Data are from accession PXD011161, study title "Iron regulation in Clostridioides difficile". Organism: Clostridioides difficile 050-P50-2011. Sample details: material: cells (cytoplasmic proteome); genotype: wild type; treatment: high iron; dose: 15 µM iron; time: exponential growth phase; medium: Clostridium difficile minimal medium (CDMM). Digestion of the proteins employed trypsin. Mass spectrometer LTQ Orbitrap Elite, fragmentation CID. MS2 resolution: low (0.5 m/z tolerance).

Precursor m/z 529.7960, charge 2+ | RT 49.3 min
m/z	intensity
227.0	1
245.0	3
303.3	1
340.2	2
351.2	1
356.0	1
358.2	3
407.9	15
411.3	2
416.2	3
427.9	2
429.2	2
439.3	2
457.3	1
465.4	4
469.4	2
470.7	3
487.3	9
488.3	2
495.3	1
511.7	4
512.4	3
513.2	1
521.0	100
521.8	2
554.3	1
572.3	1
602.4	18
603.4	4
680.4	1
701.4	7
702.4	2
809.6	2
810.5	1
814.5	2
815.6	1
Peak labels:
303.3 → y2 +KR
416.2 → y3 +L
487.3 → y4 +A
602.4 → y5 +D
701.4 → y6 +V
407.9 → y7^2 +L
465.4 → y8^2 +D
245.0 → b2 +ED
358.2 → b3 +L
457.3 → b4 +V
439.3 → b4-H2O
521.0 → p-H2O^2
488.3 → y4 M+1
603.4 → y5 M+1
702.4 → y6 M+1
Proposed sequence: EDLVDALKR
Confidence in the match: 0.99
Formula: C45H79N13O16
Theoretical neutral mass: 1057.5768 Da
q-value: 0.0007
Observed mass: 1057.577 Da
Order taken from the database: K8-R9